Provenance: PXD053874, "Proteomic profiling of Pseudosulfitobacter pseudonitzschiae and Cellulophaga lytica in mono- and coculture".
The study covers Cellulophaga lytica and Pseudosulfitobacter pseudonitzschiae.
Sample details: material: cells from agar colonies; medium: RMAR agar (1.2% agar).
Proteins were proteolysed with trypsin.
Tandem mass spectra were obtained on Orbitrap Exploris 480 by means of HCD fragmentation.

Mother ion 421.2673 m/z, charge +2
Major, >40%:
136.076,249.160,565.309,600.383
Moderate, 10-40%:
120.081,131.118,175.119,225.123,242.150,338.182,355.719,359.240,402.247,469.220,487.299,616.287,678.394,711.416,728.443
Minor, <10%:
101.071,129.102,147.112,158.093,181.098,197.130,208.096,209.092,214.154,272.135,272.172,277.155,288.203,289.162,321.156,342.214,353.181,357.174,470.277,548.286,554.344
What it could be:
1) LQLQAIR (almost certain)
Mods: none; Chemical formula: C37H68N12O10; Explained intensity: 39%; Backbone bonds with an ion: 6 of 6; From protein: Serine--tRNA ligase (Celly_1767, F0RBG9); Taxon: Cellulophaga lytica; Observed mass: 840.520 Da; Order not fixed by the main ion series: none
Peak labels: 101.071 Imm-Q, 158.093 y1-NH3, 175.119 y1, 214.154 a2, 225.123 b2-NH3, 242.150 b2, 288.203 y2, 342.214 y3-NH3, 359.240 y3, 470.277 y4-NH3, 487.299 y4, 600.383 y5, 711.416 y6-NH3, 728.443 y6